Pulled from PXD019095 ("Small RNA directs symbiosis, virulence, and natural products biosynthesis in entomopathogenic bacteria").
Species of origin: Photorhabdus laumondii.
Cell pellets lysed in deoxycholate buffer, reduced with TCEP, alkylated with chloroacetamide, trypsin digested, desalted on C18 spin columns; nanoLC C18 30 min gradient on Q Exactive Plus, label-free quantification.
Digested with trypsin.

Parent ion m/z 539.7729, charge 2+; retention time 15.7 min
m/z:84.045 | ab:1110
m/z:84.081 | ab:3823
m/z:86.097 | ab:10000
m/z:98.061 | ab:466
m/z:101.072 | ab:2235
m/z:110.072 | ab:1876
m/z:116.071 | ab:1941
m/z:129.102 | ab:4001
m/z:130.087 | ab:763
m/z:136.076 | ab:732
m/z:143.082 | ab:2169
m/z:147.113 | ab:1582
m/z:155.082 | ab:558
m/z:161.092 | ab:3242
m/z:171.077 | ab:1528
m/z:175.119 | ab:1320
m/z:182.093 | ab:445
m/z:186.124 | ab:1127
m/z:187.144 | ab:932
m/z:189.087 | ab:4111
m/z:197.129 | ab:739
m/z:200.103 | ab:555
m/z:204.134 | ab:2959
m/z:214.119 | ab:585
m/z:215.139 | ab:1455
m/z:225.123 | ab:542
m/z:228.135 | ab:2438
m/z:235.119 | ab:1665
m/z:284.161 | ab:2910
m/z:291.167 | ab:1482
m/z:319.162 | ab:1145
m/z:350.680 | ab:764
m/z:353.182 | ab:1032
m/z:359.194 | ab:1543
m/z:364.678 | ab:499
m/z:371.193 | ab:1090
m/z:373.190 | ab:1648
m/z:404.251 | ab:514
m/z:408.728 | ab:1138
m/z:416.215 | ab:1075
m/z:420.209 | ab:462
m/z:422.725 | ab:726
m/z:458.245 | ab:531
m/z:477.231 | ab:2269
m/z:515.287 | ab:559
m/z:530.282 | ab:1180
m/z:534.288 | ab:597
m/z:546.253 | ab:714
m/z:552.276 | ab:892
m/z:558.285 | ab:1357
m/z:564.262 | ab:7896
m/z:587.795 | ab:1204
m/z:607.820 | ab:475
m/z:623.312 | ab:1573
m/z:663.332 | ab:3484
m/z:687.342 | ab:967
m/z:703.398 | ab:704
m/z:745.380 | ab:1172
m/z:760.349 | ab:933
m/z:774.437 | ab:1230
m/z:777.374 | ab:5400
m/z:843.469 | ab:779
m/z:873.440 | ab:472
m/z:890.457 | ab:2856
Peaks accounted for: y1 = 147.113, y2 = 204.134, y3 = 319.162, y4 = 420.209, y5 = 477.231, y6 = 564.262, y7 = 663.332, y8 = 777.374, y9 = 890.457, b2 = 189.087, b4 = 416.215, b5 = 515.287, y1-H2O = 129.102, y1-NH3 = 130.087, y2-H2O = 186.124, y6-H2O = 546.253, y8-NH3 = 760.349, y9-NH3 = 873.440, b2-H2O = 171.077, b3-H2O = 284.161, a2 = 161.092, TL-CO internal = 187.144, TL-H2O internal = 197.129, NV internal = 214.119, TL internal = 215.139, LN internal = 228.135, imm. K-NH3 = 84.081, imm. L/I = 86.097
Assignment: STLNVSGTDGK
Conf.: secure, 99%
Mods: none; Formula: C43H75N13O19; Share of listed intensity explained: 64%; Bond coverage: 9 of 10; Protein: Translation initiation factor IF-2 (infB, Q7MYY7); Protein positions: 71-81; Protein's organism: Photorhabdus laumondii